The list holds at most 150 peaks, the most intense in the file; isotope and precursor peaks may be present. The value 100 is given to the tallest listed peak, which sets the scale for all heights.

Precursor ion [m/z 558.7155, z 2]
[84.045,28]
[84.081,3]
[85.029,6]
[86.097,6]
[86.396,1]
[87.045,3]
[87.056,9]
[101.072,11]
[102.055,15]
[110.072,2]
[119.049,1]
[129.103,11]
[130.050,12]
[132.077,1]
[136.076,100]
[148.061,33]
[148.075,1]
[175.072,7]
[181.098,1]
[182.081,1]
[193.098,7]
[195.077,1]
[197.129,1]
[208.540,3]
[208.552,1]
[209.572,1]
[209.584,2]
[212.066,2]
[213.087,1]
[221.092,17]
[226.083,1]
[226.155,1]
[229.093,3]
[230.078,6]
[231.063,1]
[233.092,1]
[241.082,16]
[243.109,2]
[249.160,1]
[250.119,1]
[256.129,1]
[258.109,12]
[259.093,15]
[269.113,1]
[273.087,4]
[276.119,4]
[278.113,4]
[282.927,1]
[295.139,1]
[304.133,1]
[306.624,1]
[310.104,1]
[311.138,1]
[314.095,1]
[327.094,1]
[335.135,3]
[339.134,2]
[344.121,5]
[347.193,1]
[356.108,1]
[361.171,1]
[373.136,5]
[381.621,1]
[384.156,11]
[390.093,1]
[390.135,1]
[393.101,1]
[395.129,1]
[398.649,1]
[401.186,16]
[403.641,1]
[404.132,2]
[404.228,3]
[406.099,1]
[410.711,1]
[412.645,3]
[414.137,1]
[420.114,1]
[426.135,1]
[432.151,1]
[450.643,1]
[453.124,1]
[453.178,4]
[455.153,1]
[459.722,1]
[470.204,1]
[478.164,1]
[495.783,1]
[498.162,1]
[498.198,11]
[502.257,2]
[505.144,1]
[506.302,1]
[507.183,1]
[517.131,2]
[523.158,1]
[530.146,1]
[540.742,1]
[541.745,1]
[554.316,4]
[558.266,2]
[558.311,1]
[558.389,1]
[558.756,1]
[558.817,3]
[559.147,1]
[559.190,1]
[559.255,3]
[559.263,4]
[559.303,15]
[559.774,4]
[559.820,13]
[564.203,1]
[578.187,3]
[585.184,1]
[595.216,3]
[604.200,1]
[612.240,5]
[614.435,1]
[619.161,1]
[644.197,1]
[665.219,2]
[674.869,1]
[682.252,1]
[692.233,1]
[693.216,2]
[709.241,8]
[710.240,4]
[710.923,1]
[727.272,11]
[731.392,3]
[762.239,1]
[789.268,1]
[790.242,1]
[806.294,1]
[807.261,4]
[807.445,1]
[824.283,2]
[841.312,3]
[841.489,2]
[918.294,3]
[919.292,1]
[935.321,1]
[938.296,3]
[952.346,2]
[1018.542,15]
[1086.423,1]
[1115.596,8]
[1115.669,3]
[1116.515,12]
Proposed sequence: YGYNNDNQE [confident]
Modified residues: none
Monoisotopic mass: 1115.4156 Da
Precursor error: +0.8 ppm
Source protein: Heterogeneous nuclear ribonucleoprotein R (HNRNPR, O43390)
Position in protein: 614-622
Residues the ladder does not order: Y1-G2
Fragment ions:
| m/z | ion |
|---|---|
| 84.05 | E-H2O immonium |
| 87.06 | N immonium |
| 101.07 | Q immonium |
| 102.06 | E immonium |
| 130.05 | y1-H2O |
| 136.08 | Y immonium |
| 148.06 | y1 |
| 193.10 | a2 |
| 221.09 | b2 |
| 229.09 | int NN |
| 230.08 | int ND |
| 243.11 | int NQ |
| 250.12 | int YN-CO |
| 258.11 | y2-H2O |
| 259.09 | y2-NH3 |
| 276.12 | y2 |
| 278.11 | int YN |
| 335.14 | int GYN |
| 344.12 | int NND |
| 373.14 | y3-NH3 |
| 384.16 | b3 |
| 470.20 | a4 |
| 498.20 | b4 |
| 507.18 | int YNND |
| 595.22 | b5-NH3 |
| 612.24 | b5 |
| 727.27 | b6 |
| 824.28 | b7-NH3 |
| 841.31 | b7 |
| 952.35 | b8-NH3 |

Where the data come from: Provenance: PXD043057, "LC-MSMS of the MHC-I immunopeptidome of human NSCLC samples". The specimen is from Homo sapiens. Experimental condition: material: lung tumor tissue; clinical group: non-small cell lung carcinoma; extract: MHC class I immunoprecipitation (W6/32), eluted peptides. Protease treatment was omitted before the peptides were measured. Measured on orbitrap.